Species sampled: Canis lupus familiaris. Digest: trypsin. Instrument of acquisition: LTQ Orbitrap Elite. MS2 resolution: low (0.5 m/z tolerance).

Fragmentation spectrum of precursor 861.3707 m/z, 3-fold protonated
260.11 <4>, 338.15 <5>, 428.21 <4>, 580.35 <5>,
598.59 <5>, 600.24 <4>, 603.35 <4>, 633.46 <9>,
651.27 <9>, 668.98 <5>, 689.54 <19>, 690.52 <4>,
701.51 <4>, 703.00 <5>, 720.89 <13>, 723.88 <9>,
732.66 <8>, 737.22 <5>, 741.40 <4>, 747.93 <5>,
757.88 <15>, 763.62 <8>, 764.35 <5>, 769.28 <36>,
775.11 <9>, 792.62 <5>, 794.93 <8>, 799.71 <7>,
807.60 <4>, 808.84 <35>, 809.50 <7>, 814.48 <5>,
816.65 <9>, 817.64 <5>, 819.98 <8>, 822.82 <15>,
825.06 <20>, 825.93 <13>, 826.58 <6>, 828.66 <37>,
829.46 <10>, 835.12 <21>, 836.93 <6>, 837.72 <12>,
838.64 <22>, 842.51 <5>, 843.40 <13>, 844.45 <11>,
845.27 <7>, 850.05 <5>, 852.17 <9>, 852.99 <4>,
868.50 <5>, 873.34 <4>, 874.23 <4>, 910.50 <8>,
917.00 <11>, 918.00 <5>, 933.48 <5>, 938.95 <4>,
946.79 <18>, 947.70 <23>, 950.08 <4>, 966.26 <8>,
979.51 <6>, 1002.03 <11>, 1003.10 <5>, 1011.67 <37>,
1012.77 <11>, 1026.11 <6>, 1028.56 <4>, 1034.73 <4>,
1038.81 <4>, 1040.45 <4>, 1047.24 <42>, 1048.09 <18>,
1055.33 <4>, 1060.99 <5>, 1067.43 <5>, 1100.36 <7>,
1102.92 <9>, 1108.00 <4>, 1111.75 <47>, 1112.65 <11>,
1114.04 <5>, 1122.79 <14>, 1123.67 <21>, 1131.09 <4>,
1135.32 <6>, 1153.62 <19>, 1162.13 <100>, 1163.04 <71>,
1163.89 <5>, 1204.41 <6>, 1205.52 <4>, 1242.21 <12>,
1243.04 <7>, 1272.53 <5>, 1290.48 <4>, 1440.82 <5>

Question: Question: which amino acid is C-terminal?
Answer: Arginine (R).

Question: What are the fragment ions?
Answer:
* 338.15 = y2 +YR
* 580.35 = y4 +LE
* 651.27 = y5 +A
* 910.50 = y7 +C[+57.0215]V
* 1153.62 = y9 +NE
* 1290.48 = y10 +H
* 689.54 = y11++ +S
* 757.88 = y12++ +H
* 837.72 = y13++ +C[+57.0215]
* 873.34 = y14++ +A
* 946.79 = y15++ +F
* 1011.67 = y16++ +E
* 1047.24 = y17++ +A
* 1111.75 = y18++ +E
* 1162.13 = y19++ +T
* 775.11 = y19+++
* 1242.21 = y20++ +C[+57.0215]
* 828.66 = y20+++
* 260.11 = b2 +VC[+57.0215]
* 603.35 = b10++
* 836.93 = b14++
* 917.00 = b15++ +C[+57.0215]
* 1002.03 = b17++ +VA
* 1122.79 = b19++ +LE
* 633.46 = y5-H2O

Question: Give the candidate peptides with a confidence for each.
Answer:
1. VC[+57.0215]TEAEFAC[+57.0215]HSHNEC[+57.0215]VALEYR | 99%

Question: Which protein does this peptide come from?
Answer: Basement membrane-specific heparan sulfate proteoglycan core protein (HSPG2, A0A8C0RAX9), residues 135 to 155.

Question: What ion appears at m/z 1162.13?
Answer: m/z 1162.13 = y19++; the last 19 residues (TEAEFACHSHNECVALEYR), charge 2+.

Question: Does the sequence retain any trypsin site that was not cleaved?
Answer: Missed cleavages: none.

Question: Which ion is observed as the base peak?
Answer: The peak at m/z 1162.13 belongs to y19++, i.e. the last 19 residues (TEAEFACHSHNECVALEYR), charge 2+.